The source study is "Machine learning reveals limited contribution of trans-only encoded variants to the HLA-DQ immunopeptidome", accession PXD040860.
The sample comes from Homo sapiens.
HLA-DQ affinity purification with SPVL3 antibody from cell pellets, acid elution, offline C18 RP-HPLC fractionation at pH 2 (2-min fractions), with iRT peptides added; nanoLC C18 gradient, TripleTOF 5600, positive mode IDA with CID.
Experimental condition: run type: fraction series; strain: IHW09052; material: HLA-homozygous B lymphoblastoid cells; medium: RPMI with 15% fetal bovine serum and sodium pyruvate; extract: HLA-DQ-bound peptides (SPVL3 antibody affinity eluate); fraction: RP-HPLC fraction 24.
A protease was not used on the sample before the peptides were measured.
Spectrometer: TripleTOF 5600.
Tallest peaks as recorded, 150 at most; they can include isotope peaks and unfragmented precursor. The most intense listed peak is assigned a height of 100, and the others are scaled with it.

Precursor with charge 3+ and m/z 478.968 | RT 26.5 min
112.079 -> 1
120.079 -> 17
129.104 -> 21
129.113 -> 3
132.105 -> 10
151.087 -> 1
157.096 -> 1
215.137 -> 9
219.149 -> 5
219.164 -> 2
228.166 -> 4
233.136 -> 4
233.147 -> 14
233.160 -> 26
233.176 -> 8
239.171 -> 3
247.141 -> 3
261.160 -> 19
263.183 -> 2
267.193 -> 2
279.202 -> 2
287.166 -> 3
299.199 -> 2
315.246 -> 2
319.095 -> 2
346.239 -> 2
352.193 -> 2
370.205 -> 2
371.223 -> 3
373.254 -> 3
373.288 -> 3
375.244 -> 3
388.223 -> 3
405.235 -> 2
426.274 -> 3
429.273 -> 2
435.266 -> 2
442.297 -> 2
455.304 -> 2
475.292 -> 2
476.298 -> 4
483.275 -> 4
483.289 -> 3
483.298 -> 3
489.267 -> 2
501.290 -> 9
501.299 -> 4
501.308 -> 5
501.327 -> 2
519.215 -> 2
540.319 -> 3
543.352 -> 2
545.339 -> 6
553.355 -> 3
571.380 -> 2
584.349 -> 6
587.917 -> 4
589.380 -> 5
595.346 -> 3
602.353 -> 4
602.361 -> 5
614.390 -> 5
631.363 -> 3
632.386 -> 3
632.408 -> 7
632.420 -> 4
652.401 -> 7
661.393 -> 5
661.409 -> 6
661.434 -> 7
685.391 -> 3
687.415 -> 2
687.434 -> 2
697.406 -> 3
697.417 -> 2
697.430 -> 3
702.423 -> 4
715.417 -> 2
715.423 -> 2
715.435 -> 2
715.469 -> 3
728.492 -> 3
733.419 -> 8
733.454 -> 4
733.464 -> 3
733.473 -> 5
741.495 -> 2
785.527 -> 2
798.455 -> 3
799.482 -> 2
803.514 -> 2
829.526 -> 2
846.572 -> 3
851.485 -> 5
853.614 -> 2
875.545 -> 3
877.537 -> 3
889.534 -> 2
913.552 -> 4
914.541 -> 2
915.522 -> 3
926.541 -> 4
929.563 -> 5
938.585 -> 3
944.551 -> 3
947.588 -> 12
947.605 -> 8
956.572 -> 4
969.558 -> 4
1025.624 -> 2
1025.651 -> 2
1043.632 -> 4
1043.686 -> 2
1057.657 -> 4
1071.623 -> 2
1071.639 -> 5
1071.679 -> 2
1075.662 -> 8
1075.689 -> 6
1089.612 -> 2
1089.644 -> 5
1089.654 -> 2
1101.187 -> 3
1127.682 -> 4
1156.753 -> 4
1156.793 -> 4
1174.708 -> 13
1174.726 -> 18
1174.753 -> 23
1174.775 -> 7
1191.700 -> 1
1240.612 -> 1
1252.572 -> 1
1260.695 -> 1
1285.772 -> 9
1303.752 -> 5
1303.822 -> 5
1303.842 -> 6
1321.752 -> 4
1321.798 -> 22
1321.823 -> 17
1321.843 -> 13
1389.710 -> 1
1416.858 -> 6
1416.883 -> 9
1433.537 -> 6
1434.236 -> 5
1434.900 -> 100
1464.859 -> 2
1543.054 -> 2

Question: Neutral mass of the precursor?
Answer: 1433.882 Da, from (m/z − 1.00728) × 3.

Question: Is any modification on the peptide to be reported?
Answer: No, none.

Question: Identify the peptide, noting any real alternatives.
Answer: IFVKTLTGKTITL (near certain)

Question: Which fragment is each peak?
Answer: 132.105 [y1], 233.147 [y2], 346.239 [y3], 632.408 [y6], 733.454 [y7], 947.588 [y9], 1075.662 [y10], 1174.753 [y11], 1321.798 [y12], 661.409 [y12^2], 261.160 [b2], 589.380 [b5], 803.514 [b7], 1089.654 [b10], 545.339 [b10^2], 1303.822 [b12], 652.401 [b12^2], 215.137 [y2-H2O], 429.273 [y4-H2O], 614.390 [y6-H2O], 715.435 [y7-H2O], 929.563 [y9-H2O], 1057.657 [y10-H2O], 1156.753 [y11-H2O], 1071.639 [b10-H2O], 1285.772 [b12-H2O], 1434.900 [p], 388.223 [internal TGKT], 120.079 [Imm-F]

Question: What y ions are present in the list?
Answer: y1, y2, y3, y6, y7, y9, y10, y11 and y12.